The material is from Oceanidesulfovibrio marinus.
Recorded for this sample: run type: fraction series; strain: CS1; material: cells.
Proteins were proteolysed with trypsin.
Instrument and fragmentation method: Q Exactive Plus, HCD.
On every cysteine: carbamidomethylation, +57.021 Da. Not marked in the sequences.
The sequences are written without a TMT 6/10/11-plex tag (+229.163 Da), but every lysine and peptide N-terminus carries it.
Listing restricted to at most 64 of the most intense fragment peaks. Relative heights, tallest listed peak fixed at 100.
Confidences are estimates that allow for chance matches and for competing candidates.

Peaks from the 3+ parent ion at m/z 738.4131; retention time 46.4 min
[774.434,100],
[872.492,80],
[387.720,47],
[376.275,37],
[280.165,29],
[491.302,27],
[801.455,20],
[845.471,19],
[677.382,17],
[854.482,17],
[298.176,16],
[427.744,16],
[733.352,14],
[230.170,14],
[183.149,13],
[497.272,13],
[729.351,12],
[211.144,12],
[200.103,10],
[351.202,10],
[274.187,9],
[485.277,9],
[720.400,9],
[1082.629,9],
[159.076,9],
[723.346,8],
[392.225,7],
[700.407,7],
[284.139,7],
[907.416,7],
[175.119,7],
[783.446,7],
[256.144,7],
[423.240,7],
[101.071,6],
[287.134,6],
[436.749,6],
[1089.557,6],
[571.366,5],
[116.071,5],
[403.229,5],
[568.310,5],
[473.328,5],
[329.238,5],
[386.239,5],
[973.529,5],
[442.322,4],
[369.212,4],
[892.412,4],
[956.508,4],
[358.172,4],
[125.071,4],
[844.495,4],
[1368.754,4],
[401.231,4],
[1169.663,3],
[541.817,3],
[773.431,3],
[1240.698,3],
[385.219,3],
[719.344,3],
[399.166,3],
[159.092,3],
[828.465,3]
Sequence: VIEETAPLSAQAPWDK [0.99]
Precursor mass error: +1.3 ppm | Protein match: GTP cyclohydrolase 1 type 2 homolog (DQK91_07105, A0A6P1ZIW4) | Location: 9-24 | Precursor neutral mass: 2212.217 Da
Fragment annotation:
101.071	immonium Q
159.076	int. SA
159.092	immonium W
183.149	int. PL-CO
200.103	int. AQ
211.144	int. PL
230.170	intact tag
256.144	int. PW-CO
280.165	int. PLS-H2O
284.139	int. PW
287.134	int. SAQ
298.176	int. PLS
329.238	b1
358.172	int. SAQA
369.212	int. APLS
376.275	y1
387.720	y4(2+)
399.166	int. PWD
423.240	y5(2+)
442.322	b2
491.302	y2
497.272	int. PLSAQ
568.310	int. PLSAQA
571.366	b3
677.382	y3
700.407	b4
774.434	y4
783.446	b5-H2O
801.455	b5
844.495	a6
845.471	y5
854.482	b6-H2O
872.492	b6
956.508	y6-NH3
973.529	y6
1082.629	b8
1169.663	b9
1240.698	b10
1368.754	b11